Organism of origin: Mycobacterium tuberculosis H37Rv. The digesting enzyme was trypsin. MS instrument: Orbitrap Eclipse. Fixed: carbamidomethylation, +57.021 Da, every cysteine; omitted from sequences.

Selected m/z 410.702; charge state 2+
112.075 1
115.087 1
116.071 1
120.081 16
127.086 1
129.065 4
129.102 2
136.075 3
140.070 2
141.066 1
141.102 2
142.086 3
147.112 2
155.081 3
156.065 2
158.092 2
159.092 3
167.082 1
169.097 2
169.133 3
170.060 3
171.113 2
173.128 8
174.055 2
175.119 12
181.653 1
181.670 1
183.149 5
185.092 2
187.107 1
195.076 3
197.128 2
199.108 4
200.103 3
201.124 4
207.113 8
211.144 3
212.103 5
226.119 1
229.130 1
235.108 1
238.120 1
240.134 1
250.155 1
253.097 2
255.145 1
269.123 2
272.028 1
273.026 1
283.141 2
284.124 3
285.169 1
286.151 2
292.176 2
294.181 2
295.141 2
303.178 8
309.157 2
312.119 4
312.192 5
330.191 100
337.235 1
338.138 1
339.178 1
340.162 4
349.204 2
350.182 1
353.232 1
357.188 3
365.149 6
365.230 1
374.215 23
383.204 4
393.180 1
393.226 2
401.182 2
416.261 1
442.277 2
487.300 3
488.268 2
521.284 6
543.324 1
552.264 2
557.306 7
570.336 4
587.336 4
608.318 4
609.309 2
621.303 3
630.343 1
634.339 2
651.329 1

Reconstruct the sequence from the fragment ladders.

Since the precursor at m/z 410.702 has charge 2+, its neutral mass is 819.389 Da.

y ions, from the C-terminus, starting at water plus a proton (19.018):
y1 175.119: +156.101 = R
y2 303.178: +128.059 = Q
y3 374.215: +71.037 = A
y4 521.284: +147.069 = F
y5 608.318: +87.034 = S
Remaining mass between the last y ion and MH+: 212.08 = possibly D + P (order not shown)

Result: [212.08]SFAQR, incomplete where a mass is shown.

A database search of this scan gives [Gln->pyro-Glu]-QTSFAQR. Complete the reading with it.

[Gln->pyro-Glu]-QT accounts for the 212.08 gap (calc. 212.080).
Total: 819.388 Da calculated, 819.389 Da from the precursor.

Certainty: 0.99
Labelled peaks: 120.081 imm(F); 158.092 y(1)-NH3; 175.119 y(1); 185.092 a(2); 195.076 b(2)-H2O; 285.169 y(2)-H2O; 286.151 y(2)-NH3; 303.178 y(2); 357.188 y(3)-NH3; 374.215 y(3); 521.284 y(4); 608.318 y(5)